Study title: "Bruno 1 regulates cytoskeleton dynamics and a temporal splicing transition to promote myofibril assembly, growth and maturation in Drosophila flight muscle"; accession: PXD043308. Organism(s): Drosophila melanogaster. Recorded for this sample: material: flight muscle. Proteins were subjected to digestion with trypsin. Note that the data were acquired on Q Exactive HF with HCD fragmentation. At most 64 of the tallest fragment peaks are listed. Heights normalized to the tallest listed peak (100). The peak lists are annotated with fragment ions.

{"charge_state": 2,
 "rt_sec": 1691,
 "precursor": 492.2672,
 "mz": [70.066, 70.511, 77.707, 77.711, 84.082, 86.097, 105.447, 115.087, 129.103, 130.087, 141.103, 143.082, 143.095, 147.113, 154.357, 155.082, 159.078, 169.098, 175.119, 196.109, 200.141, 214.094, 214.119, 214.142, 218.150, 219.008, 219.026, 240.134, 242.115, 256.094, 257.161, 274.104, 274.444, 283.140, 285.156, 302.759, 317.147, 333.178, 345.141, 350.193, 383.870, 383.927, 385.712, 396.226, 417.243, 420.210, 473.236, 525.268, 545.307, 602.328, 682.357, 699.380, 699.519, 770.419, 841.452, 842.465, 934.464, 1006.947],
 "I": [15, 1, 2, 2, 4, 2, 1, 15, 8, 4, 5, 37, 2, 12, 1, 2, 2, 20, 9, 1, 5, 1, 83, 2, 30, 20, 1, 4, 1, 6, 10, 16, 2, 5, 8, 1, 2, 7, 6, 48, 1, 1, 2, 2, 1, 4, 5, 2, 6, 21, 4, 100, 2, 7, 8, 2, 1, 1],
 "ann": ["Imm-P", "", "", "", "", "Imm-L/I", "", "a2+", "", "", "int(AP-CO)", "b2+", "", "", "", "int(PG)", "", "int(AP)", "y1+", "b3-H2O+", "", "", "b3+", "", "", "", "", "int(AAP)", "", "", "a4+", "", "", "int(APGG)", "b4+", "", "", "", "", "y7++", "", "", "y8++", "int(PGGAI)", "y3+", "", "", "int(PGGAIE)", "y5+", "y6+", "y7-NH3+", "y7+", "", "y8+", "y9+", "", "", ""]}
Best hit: AAAAPGGAIER
Assignment confidence: secure, 99%
Modified residues: none
Calculated mass: 982.5196 Da
Precursor error: +0.3 ppm
Explained intensity: 73%
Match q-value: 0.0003
Species: Drosophila melanogaster
Observed mass: 982.520 Da
Cleavage: one end was not made by the enzyme